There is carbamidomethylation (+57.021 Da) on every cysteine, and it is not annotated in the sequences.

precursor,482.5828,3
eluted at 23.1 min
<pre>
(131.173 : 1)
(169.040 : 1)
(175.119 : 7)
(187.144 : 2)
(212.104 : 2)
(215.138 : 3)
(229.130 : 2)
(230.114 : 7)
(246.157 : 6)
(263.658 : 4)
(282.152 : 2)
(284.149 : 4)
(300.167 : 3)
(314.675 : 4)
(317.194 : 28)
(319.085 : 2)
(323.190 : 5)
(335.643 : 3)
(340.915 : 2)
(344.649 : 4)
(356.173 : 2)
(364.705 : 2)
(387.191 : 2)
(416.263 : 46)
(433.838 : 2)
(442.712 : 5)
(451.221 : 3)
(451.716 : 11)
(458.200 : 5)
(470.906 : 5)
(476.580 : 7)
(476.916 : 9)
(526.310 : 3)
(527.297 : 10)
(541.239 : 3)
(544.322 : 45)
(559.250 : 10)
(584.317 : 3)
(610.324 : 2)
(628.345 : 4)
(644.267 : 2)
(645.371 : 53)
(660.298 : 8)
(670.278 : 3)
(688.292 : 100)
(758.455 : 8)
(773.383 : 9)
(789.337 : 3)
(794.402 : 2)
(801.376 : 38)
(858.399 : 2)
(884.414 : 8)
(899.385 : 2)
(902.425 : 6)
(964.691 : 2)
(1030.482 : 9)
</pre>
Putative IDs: {"ARN[Deamidated]DTEITQVAAR": 0.90}
Error: -0.3 ppm
Matched intensity: 90%
Observed mass: 1444.727 Da
Annotated peaks:
- 175.12: y1
- 187.14: internal IT-28
- 212.10: internal TQ-18
- 215.14: internal IT
- 229.13: y2-17
- 230.11: internal TQ
- 246.16: y2
- 300.17: y3-17
- 314.68: y6-17^2+
- 317.19: y3
- 323.19: y6^2+
- 335.64: b6-18^2+
- 344.65: b6^2+
- 416.26: y4
- 442.71: b8-18^2+
- 451.72: b8^2+
- 458.20: b4
- 476.58: prec-18^3+
- 476.92: prec-18^3+ M+1
- 527.30: y5-17
- 541.24: b5-18
- 544.32: y5
- 559.25: b5
- 628.35: y6-17
- 645.37: y6
- 660.30: a6
- 670.28: b6-18
- 688.29: b6
- 758.46: y7
- 773.38: a7
- 801.38: b7
- 884.41: b8-18
- 902.43: b8
- 1030.48: b9

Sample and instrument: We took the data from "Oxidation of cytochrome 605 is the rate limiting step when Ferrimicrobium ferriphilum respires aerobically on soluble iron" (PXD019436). Taxonomy: Ferrimicrobium acidiphilum DSM 19497. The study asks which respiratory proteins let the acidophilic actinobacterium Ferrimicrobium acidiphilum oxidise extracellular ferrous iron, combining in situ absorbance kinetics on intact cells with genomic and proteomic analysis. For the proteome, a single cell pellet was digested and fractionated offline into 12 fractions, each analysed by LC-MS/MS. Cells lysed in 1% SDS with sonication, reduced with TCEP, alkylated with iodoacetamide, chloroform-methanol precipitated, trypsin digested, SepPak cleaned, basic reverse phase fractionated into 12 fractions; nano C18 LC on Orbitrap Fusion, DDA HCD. Conditions of this sample: strain: DSM 19497; material: cells. Protein digestion was performed with trypsin. Instrument and fragmentation method: Orbitrap Fusion, HCD.